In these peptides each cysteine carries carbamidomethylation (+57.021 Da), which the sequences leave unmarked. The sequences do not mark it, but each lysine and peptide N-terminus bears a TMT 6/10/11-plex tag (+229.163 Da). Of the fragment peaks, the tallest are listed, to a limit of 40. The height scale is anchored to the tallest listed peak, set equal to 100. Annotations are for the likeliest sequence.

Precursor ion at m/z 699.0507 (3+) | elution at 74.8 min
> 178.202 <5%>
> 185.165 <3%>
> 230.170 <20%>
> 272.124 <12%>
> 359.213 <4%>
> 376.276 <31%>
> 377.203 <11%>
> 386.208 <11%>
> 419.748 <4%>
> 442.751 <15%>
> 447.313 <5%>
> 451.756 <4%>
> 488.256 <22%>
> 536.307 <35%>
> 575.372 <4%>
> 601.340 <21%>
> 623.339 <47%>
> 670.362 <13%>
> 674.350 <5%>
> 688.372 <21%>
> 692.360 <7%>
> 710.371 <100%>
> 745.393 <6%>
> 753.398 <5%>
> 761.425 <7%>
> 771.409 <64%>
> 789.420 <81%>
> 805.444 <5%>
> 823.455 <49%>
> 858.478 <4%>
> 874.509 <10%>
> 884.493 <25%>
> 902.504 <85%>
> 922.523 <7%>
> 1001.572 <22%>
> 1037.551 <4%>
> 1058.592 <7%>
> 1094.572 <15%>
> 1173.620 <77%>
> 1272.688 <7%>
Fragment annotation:
y1 +K 376.276
y2 +C 536.307
y3 +S 623.339
y4 +S 710.371
y5 +L 823.455
y6 +V 922.523
y7 +D 1037.551
y8 +G 1094.572
b1 +E 359.213
b2 +E 488.256
b3 +I 601.340
b4 +S 688.372
b5 +T 789.420
b6 +L 902.504
b7 +V 1001.572
b8 +G 1058.592
b9 +D 1173.620
b10 +V 1272.688
y4-H2O 692.360
y5-H2O 805.444
b4-H2O 670.362
b5-H2O 771.409
b6-H2O 884.493
a5 761.425
a6 874.509
VGD internal 272.124
whole tag 230.170
ID: EEISTLVGDVLSSCK
Conf.: secure
Elemental formula: C84[13C]8H157N19[15N]2O31S
Calculated mass: 2094.1284 Da
Precursor error: +0.9 ppm
Cleavages seen: 14 of 14
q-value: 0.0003
Stretches of unproven order: none

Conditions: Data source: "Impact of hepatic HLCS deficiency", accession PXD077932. The sample is from Mus musculus. Sample conditions: run type: fraction series; material: liver; genotype: Hlcs floxed; time: 24 h fasted; tmt mix: eGFP-injected control and iCre-injected Hlcs liver knockout; fraction: 9. Proteins were proteolysed with trypsin. Setup: Orbitrap Fusion Lumos, HCD.